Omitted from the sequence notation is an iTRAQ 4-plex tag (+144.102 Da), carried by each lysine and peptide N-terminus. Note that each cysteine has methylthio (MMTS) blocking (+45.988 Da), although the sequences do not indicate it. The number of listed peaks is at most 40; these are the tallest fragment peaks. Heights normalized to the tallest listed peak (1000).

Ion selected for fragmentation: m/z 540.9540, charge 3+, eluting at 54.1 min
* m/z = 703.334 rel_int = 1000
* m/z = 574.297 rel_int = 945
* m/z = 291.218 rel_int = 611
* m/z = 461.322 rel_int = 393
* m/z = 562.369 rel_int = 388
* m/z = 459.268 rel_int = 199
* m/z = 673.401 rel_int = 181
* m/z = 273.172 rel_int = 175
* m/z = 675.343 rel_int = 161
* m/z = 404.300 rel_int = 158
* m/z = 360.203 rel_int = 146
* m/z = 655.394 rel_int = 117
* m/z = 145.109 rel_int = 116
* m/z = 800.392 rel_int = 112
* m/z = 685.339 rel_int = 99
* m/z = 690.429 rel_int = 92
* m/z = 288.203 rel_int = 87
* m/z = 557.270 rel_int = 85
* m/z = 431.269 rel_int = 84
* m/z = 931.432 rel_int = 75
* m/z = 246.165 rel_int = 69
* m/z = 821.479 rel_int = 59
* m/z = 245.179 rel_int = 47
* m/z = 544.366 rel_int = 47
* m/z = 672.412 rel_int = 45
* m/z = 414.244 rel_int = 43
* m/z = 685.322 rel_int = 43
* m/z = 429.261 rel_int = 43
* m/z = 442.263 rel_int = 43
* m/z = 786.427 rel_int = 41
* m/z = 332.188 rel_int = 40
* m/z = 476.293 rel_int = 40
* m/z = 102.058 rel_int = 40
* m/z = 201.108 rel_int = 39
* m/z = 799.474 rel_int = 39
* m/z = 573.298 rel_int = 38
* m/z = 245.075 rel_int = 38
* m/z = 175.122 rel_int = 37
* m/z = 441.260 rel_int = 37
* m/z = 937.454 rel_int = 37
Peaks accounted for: [(145.109, "whole tag"), (245.075, "int DE"), (273.172, "b1"), (291.218, "y1"), (360.203, "b2"), (404.300, "y2"), (431.269, "a3"), (441.260, "b3-H2O"), (459.268, "b3"), (461.322, "y3"), (544.366, "y4-H2O"), (557.270, "b4-NH3"), (562.369, "y4"), (574.297, "b4"), (672.412, "y5-H2O"), (673.401, "y5-NH3"), (675.343, "a5"), (685.322, "b5-H2O"), (690.429, "y5"), (703.334, "b5"), (800.392, "b6"), (821.479, "y6"), (931.432, "b7")]
Proposed peptide: QSVDEPMQTGIK - 99%
Mods: only the fixed ones; Mass error: -1.9 ppm; Explained intensity: 85%; Bonds covered: 11 of 11; Source protein: ATP synthase subunit alpha (atpA, B5ER44); Organism: Acidithiobacillus ferrooxidans; Precursor neutral mass: 1619.840 Da; Order not fixed by the main ion series: none

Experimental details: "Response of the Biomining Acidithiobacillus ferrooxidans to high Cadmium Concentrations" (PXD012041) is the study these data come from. Sample organism: Acidithiobacillus ferrooxidans ATCC 53993. The sample: strain: ATCC 53993; material: cells; itraq mix: control (114), adapted to 100 mM CdSO4 (115), 60 min shock in 75 mM CdSO4 (116). The protein sample was treated with trypsin for digestion. Instrument | TripleTOF 5600.